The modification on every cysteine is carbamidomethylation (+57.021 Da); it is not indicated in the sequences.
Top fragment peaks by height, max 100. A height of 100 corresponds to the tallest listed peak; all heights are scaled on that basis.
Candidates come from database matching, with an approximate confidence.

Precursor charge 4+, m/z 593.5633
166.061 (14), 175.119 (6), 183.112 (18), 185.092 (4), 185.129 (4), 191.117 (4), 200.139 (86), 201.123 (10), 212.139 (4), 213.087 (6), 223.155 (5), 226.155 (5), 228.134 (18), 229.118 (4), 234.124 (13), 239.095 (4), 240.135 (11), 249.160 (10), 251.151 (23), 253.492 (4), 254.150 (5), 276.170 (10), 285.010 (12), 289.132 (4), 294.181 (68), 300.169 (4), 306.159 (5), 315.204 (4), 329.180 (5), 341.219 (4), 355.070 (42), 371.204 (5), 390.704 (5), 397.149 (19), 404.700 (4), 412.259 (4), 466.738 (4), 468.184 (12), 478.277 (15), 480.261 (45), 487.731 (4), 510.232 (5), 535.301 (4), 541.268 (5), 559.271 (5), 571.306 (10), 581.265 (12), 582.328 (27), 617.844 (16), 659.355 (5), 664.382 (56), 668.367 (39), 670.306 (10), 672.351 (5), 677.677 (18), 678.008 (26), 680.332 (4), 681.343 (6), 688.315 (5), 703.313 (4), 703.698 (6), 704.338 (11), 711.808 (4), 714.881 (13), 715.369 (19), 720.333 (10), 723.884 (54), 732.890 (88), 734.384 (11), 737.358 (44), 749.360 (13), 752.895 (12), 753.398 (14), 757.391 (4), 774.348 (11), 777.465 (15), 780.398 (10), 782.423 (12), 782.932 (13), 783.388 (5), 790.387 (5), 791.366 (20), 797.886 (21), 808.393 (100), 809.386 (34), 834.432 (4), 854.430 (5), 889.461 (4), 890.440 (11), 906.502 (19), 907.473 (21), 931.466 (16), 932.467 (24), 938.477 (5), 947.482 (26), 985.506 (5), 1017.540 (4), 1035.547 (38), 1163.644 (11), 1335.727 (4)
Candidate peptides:
  NIIHGSDAVETAKEEIALWFK, 0.99
Modified residues: none
Formula: C108H167N27O33
Calculated mass: 2370.2220 Da
Precursor mass error: +0.9 ppm
Share of listed intensity explained: 67%
Protein's organism: Nematostella vectensis
Assigned peaks: 185.129 internal IA | 200.139 a2 | 201.123 internal VE-28 | 223.155 internal IH-28 | 228.134 b2 | 229.118 internal VE | 251.151 internal IH | 276.170 y2-18 | 294.181 y2 | 300.169 internal LW | 329.180 internal AKE | 341.219 b3 | 397.149 internal HGSD | 404.700 b8(2+) | 478.277 b4 | 480.261 y3 | 535.301 b5 | 582.328 y9(2+) | 617.844 y10(2+) | 664.382 y5 | 668.367 y11(2+) | 677.677 y18(3+) | 678.008 y18(3+)+i | 715.369 y19(3+) | 720.333 b7-17 | 723.884 y12-18(2+) | 732.890 y12(2+) | 737.358 b7 | 777.465 y6 | 780.398 a8 | 782.423 y13(2+) | 790.387 b8-18 | 791.366 b8-17 | 797.886 b15(2+) | 808.393 b8 | 854.430 b16(2+) | 889.461 b9-18 | 890.440 b9-17 | 906.502 y7 | 938.477 y17-18(2+) | 947.482 y17(2+) | 1017.540 y8-18 | 1035.547 y8 | 1163.644 y9 | 1335.727 y11

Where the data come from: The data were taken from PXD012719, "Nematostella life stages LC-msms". Species sampled: Nematostella vectensis. Digestion: trypsin. For these measurements the instrument was Q Exactive and fragmentation was done by HCD.